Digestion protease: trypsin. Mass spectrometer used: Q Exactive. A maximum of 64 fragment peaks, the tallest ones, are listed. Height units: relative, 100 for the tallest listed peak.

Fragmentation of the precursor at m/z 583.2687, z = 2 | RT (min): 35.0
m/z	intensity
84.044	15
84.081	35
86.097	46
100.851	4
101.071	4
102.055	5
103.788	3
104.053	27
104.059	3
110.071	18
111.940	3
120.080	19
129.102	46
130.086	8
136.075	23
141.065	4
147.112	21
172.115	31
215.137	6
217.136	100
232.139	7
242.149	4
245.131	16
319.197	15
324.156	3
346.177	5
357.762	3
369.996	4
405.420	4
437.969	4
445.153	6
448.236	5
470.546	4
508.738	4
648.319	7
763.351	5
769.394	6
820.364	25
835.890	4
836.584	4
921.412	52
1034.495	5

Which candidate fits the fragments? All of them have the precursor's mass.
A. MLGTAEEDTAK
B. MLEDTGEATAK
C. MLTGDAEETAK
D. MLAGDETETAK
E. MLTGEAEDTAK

Which one? C, MLTGDAEETAK. Matched b and y ions stand at 6 for A, 5 for B, 10 for C, 6 for D and 8 for E.

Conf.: 90%
What each peak is: 147.112 y(1) +K; 319.197 y(3) +TA; 448.236 y(4) +E; 648.319 y(6) +AE; 763.351 y(7) +D; 820.364 y(8) +G; 921.412 y(9) +T; 1034.495 y(10) +L; 245.131 b(2) +ML; 346.177 b(3) +T; 129.102 y(1)-H2O; 130.086 y(1)-NH3; 217.136 a(2); 215.137 int(LT); 445.153 int(DAEE); 84.044 immonium E-H2O; 84.081 immonium K-NH3; 86.097 immonium L/I; 102.055 immonium E; 104.053 immonium M